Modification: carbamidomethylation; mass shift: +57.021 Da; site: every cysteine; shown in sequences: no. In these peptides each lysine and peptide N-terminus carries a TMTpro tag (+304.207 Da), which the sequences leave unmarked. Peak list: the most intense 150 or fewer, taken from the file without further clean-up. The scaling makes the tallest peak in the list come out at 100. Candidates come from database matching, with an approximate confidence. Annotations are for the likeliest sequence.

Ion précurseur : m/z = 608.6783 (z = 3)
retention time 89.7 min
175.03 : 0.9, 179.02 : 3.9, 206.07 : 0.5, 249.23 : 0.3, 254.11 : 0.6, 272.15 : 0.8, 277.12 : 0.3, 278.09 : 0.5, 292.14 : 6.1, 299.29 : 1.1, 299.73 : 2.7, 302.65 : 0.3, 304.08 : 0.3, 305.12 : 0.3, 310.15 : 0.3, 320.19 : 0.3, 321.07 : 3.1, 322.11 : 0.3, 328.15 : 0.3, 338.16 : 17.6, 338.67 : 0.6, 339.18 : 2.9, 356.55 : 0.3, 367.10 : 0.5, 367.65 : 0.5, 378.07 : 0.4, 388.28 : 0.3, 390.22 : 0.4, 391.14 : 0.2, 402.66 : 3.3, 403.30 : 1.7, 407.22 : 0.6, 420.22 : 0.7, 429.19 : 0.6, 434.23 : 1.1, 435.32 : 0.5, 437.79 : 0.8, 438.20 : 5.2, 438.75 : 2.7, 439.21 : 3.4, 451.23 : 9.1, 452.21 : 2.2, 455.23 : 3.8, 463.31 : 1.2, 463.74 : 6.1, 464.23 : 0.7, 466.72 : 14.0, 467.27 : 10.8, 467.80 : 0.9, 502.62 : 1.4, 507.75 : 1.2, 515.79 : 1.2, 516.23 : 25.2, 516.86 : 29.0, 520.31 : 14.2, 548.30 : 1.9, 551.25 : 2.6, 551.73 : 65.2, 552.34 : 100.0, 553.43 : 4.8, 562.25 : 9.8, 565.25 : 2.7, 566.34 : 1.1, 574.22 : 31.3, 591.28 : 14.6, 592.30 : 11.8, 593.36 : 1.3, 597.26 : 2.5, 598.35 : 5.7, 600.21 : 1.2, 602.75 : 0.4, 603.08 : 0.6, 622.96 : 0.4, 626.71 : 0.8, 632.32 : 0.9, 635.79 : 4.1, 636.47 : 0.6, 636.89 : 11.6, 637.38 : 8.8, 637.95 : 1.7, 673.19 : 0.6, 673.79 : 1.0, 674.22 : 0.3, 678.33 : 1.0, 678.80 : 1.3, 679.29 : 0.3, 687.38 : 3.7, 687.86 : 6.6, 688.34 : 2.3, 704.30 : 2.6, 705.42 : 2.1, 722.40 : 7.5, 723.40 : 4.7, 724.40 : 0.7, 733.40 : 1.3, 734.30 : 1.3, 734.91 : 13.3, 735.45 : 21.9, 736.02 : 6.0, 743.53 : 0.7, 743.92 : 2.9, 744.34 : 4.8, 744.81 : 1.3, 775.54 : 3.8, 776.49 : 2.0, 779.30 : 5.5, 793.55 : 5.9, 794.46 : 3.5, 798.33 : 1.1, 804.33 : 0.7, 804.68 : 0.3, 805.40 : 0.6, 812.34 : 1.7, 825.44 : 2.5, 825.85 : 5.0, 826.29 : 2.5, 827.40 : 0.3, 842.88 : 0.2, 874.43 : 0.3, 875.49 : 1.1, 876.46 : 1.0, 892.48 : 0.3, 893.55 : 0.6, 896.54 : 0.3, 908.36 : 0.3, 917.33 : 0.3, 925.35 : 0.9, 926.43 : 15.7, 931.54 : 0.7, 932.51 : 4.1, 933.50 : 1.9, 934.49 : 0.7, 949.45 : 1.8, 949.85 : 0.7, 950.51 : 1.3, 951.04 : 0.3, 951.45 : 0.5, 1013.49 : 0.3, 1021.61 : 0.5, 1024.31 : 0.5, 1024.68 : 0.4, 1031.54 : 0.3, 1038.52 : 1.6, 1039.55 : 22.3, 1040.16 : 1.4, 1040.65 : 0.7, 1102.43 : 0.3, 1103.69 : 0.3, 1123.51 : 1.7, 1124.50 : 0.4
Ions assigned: 338.16: y2; 451.23: y3; 552.34: y4; 722.40: y6; 793.55: y7; 932.51: b7; 516.23: b8++; 551.73: b9++; 636.89: b11++; 743.92: b13++; 825.44: b14++; 591.28: y5-H2O; 704.30: y6-H2O; 734.91: b13-H2O++; 452.21: y3 isotope; 553.43: y4 isotope; 794.46: y7 isotope; 933.50: b7 isotope
Possible peptides:
#1 EVAEAAGVALGTLYR, high
Modifications: only the fixed ones
Calculated monoisotopic mass: 1823.0114 Da
Intensity explained: 44%
Backbone bonds with an ion: 7 of 14
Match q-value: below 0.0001
From protein: Transcriptional regulator, TetR family (KY5_2384, A0A291Q721)
Protein positions: 46-60
Taxon: Streptomyces formicae
Precursor neutral mass: 1823.013 Da
Order not shown by the fragments: E1-G7, L10-G11

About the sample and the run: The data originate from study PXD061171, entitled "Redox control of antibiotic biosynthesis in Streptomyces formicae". The sample was taken from Streptomyces formicae. Experimental condition: material: whole-cell biomass; medium: SFM agar; time: 5 days growth. Proteins were proteolysed with trypsin. How were the spectra acquired? On Orbitrap Eclipse, using CID. Low-resolution MS/MS; allow 0.5 m/z on fragment masses.